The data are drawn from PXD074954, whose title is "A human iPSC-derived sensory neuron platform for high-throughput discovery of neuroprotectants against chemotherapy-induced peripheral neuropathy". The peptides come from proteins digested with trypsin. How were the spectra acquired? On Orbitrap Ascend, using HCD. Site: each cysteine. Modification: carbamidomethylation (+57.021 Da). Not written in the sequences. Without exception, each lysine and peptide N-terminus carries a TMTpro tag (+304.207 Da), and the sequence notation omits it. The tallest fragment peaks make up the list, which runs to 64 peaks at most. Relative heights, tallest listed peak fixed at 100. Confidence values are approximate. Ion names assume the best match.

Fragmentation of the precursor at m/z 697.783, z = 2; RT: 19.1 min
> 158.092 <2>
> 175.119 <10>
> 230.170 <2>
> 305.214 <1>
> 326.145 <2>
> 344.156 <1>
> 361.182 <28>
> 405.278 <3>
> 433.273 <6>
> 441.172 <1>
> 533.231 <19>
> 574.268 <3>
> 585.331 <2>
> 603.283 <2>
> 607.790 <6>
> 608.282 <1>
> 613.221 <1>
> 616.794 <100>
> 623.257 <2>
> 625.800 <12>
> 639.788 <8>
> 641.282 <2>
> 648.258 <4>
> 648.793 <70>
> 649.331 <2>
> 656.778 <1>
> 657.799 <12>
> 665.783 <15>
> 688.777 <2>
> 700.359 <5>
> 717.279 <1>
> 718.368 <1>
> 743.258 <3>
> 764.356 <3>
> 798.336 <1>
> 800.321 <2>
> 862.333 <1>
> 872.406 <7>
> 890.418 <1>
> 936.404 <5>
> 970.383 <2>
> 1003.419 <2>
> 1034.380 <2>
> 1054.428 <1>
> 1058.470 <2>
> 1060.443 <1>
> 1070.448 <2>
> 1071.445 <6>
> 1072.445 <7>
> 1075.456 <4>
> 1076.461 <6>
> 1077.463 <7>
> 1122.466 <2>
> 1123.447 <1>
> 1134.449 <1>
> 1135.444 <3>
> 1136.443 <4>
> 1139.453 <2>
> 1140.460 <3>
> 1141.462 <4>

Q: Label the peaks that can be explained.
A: 158.092 = y1-NH3; 175.119 = y1; 305.214 = tag ion; 344.156 = y3-NH3; 361.182 = y3; 405.278 = a1; 433.273 = b1; 533.231 = y5; 648.258 = y6; 648.793 = p-H3PO4 2+; 649.331 = b3-H3PO4; 665.783 = p-CH4SO 2+; 688.777 = p-H2O 2+; 717.279 = y7-H3PO4; 764.356 = b4-H3PO4; 798.336 = b4-CH4SO; 862.333 = b4; 936.404 = b6-H3PO4; 970.383 = b6-CH4SO; 1034.380 = b6; 1122.466 = b8-H3PO4

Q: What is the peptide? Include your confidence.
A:
1. QM(+15.99)S(+79.97)DGDGER	near certain, 99%

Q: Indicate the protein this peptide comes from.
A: Junctional cadherin 5-associated protein (JCAD, Q9P266), residues 198 to 206.